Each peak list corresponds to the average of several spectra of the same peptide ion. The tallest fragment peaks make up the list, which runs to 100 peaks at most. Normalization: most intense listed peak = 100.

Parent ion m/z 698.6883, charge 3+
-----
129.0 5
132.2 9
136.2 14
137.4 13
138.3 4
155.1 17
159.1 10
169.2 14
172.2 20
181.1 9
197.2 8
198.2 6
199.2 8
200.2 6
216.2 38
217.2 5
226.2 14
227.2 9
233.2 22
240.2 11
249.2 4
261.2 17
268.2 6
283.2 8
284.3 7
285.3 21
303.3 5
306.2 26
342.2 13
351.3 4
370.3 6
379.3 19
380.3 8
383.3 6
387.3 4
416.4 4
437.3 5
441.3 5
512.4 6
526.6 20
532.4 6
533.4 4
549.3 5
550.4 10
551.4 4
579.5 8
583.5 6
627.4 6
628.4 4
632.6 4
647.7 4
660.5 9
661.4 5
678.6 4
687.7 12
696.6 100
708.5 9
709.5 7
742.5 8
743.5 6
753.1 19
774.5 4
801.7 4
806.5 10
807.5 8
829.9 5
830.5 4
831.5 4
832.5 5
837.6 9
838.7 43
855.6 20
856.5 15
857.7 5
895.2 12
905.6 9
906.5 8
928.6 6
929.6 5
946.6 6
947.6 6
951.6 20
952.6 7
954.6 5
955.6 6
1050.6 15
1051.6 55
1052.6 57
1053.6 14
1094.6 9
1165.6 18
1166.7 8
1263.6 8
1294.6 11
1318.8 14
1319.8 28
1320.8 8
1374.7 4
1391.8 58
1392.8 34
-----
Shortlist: {"SAFIGNLPEDVNEEYLRK": "very high, 99%"}
Modified residues: none
Residues the ladder does not order: S1-A2, G5-N6, R17-K18
Peaks accounted for: 696.6: y(11)++; 1391.8: y(11); 838.7: y(14)++; 1392.8: y(11) isotope; 306.2: b(3); 285.3: y(2)-H2O; 951.6: y(7); 753.1: y(12)++; 1165.6: y(9); 1050.6: y(8); 136.2: immonium Y; 895.2: y(15)++; 1294.6: y(10); 159.1: b(2); 708.5: y(5); 837.6: y(6); 1166.7: y(9) isotope; 579.5: y(4); 952.6: y(7) isotope; 583.5: y(9)++; 303.3: y(2); 416.4: y(3); 1374.7: y(11)-NH3

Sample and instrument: The sample comes from Zea mays. Fragmentation type: HCD. Expect fragment mass errors of up to 0.5 m/z.